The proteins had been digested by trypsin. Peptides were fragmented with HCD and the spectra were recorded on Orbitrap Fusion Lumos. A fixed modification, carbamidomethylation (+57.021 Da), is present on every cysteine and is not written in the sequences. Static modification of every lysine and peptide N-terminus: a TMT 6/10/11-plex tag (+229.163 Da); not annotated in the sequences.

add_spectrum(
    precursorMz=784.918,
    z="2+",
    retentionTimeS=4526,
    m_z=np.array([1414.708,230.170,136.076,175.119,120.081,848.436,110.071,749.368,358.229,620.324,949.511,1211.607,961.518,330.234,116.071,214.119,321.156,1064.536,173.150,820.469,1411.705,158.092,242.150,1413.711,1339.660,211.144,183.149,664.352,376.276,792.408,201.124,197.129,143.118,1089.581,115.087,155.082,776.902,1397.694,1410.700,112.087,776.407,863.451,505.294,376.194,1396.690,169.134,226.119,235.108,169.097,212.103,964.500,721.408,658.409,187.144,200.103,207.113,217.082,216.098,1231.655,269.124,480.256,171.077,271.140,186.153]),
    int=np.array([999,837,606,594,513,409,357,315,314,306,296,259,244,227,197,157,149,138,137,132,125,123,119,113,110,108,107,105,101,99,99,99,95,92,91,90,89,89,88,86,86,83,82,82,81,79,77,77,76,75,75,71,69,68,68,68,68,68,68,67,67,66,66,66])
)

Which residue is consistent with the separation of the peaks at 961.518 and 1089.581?
The gap equals 128.063 and corresponds to glutamine (Q), which has a residue mass of 128.059.

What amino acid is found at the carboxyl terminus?
R, arginine.

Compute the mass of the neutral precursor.
It is 1567.821 Da, since (m/z − 1.00728) × 2 gives that value.

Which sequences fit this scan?
QFDEVIQAAYR
Posterior probability: 99%
Alternative assignments: -

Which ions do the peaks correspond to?
immonium R-17 at 112.087 | immonium F at 120.081 | immonium Y at 136.076 | y1-17 at 158.092 | y1 at 175.119 | int QA at 200.103 | int AY-28 at 207.113 | intact tag at 230.170 | int AY at 235.108 | int IQ at 242.150 | int QAA at 271.140 | y2-17 at 321.156 | a1 at 330.234 | b1 at 358.229 | y4 at 480.256 | b2 at 505.294 | b3 at 620.324 | b4 at 749.368 | prec-17(2+) at 776.407 | prec-17(2+)+i at 776.902 | y7 at 820.469 | b5 at 848.436 | y8 at 949.511 | b6 at 961.518 | y9 at 1064.536 | b7 at 1089.581 | y10 at 1211.607 | b9 at 1231.655

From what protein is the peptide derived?
Phycobilisome rod-core linker polypeptide (Synpcc7942_2030, Q31LK9), residues 41 to 51.

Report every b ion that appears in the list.
b1, b2, b3, b4, b5, b6, b7 and b9.